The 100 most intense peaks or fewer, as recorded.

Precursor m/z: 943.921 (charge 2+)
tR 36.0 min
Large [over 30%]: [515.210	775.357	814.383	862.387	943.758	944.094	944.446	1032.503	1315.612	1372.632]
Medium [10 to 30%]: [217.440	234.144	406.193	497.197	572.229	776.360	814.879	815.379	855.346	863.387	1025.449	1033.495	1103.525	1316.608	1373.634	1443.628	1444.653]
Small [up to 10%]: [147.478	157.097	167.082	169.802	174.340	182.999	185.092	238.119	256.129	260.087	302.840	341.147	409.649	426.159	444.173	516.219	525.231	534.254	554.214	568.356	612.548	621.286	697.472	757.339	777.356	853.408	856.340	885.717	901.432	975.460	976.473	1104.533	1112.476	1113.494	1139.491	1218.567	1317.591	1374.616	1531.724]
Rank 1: SGDPSAGPDAGLSPGSQGDSK, probability 0.99
Chemical formula: C75H119N23O34 | Calculated monoisotopic mass: 1885.8290 Da | Backbone bonds with an ion: 14 of 20 | Precursor neutral mass: 1885.827 Da
Annotation: 157.097 internal PS-28 | 167.082 internal PS-18 | 185.092 internal PS | 234.144 y2 | 238.119 internal PSA-18 | 256.129 internal PSA | 260.087 b3 | 341.147 internal AGPD | 406.193 y4 | 426.159 b5-18 | 444.173 b5 | 497.197 b6-18 | 515.210 b6 | 516.219 b6 13C | 525.231 internal PSAGPD | 534.254 y5 | 554.214 b7-18 | 572.229 b7 | 621.286 y6 | 757.339 y8-18 | 775.357 y8 | 776.360 y8 13C | 814.383 y18^2+ | 814.879 y18^2+ 13C | 815.379 y18^2+ 13C2 | 855.346 b10 | 862.387 y9 | 863.387 y9 13C | 975.460 y10 | 1025.449 b12 | 1032.503 y11 | 1103.525 y12 | 1104.533 y12 13C | 1112.476 b13 | 1218.567 y13 | 1315.612 y14 | 1316.608 y14 13C | 1372.632 y15 | 1373.634 y15 13C

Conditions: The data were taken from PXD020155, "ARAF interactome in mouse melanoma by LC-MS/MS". Sample origin: Mus musculus. NP40 lysis; anti-ARAF immunoprecipitation with protein-A magnetic beads; on-bead trypsin/LysC digestion; C18 StageTip desalting; nanoLC on a 50 cm C18 column; Q Exactive HF-X, data-dependent top-20 HCD, label-free. Sample details: strain: NRAS-mutated mouse melanoma cells; material: cultured melanoma cells; medium: HAM F-12 with 10% fetal bovine serum; extract: anti-ARAF immunoprecipitation, on-bead tryptic digest. Digestion protease: trypsin. The measurements used Q Exactive HF-X as the mass spectrometer and HCD for fragmentation.